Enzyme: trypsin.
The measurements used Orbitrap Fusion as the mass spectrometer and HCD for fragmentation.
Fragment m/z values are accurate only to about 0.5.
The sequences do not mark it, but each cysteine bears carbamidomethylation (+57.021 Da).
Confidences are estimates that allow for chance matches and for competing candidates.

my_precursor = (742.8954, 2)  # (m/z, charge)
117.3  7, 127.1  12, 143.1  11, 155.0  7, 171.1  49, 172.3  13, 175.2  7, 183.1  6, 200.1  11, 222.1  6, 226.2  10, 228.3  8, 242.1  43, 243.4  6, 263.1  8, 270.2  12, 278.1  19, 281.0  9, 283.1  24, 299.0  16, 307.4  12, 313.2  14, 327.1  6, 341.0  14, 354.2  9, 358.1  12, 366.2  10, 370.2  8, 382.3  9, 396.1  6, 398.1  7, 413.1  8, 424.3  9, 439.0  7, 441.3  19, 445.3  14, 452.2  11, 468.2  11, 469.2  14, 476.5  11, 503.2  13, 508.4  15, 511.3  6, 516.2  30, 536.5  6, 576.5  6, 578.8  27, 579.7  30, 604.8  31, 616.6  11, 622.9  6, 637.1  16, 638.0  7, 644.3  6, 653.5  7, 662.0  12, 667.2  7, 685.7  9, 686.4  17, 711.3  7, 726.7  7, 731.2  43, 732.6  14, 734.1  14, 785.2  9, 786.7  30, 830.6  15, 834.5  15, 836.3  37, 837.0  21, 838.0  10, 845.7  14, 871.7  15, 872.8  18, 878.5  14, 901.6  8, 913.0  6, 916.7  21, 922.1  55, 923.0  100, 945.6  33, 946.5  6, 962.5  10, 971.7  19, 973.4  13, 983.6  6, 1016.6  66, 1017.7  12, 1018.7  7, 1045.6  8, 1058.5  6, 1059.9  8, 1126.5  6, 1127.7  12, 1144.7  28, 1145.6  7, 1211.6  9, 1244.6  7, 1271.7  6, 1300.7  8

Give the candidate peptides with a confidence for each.
AVAVQADVSQAAQAR (prob. 99%)

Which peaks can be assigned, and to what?
175.2 y_1, 445.3 y_4, 516.2 y_5, 644.3 y_6, 731.2 y_7, 366.2 y_7++, 830.6 y_8, 945.6 y_9, 1016.6 y_10, 1144.7 y_11, 171.1 b_2, 242.1 b_3, 341.0 b_4, 469.2 b_5, 228.3 y_2-H2O, 1126.5 y_11-H2O, 452.2 b_5-NH3, 143.1 a_2, 313.2 a_4, 441.3 a_5, 734.1 prec-H2O++, 946.5 y_9 M+1, 1017.7 y_10 M+1, 1145.6 y_11 M+1

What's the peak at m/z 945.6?
The ion at m/z 945.6 is y_9, corresponding to the last 9 residues (DVSQAAQAR), charge 1+.

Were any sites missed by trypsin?
Zero.

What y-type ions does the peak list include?
y1, y4, y5, y6, y7, y8, y9, y10 and y11.